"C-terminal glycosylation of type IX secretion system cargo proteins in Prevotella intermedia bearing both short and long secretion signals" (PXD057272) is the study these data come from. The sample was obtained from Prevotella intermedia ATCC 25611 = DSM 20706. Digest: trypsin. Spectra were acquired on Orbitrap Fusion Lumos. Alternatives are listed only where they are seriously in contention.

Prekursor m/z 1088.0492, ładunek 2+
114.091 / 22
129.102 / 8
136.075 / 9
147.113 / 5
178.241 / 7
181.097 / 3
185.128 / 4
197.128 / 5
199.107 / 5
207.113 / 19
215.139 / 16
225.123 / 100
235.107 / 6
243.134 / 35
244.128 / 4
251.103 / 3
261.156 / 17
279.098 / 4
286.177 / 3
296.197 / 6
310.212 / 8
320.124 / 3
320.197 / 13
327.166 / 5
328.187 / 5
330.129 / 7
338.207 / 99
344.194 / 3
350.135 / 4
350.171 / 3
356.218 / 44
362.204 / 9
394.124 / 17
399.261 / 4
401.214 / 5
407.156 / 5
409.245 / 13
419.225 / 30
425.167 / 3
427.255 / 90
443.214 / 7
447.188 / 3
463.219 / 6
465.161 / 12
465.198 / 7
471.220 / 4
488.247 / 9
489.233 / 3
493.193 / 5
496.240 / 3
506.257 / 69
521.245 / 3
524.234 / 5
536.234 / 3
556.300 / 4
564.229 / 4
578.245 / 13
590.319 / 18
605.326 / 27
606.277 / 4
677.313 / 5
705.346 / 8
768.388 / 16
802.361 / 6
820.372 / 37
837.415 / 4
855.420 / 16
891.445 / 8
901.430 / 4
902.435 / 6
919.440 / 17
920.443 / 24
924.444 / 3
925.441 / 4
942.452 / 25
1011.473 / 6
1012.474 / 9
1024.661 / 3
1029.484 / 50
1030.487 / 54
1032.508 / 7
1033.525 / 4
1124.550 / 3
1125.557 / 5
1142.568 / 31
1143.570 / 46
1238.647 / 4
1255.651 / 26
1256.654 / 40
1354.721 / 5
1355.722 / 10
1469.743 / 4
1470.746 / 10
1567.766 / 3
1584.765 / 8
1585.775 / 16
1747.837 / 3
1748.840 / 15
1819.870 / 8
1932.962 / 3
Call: [+43.0058]-VTLAYDDVLLSSSYVSGTNK - 50%
Neutral mass: 2174.084 Da
Fragment matches: 147.113 y1, 261.156 y2, 362.204 y3, 419.225 y4, 506.257 y5, 605.326 y6, 768.388 y7, 855.420 y8, 942.452 y9, 1029.484 y10, 1142.568 y11, 1255.651 y12, 1354.721 y13, 1469.743 y14, 1584.765 y15, 1747.837 y16, 244.128 b2, 920.443 b8, 1033.525 b9, 129.102 y1-H2O, 344.194 y3-H2O, 401.214 y4-H2O, 488.247 y5-H2O, 489.233 y5-NH3, 837.415 y8-H2O, 924.444 y9-H2O, 1011.473 y10-H2O, 1124.550 y11-H2O, 901.430 y17-NH3^2, 286.177 internal TLA, 328.187 internal DVL, 330.129 internal DDV, 350.135 internal AYD, 350.171 internal SYV, 394.124 internal YDD, 425.167 internal SSSY, 443.214 internal DDVL, 463.219 internal LAYD, 465.161 internal AYDD, 493.193 internal YDDV, 136.075 imm Y, 1030.487 y10 iso1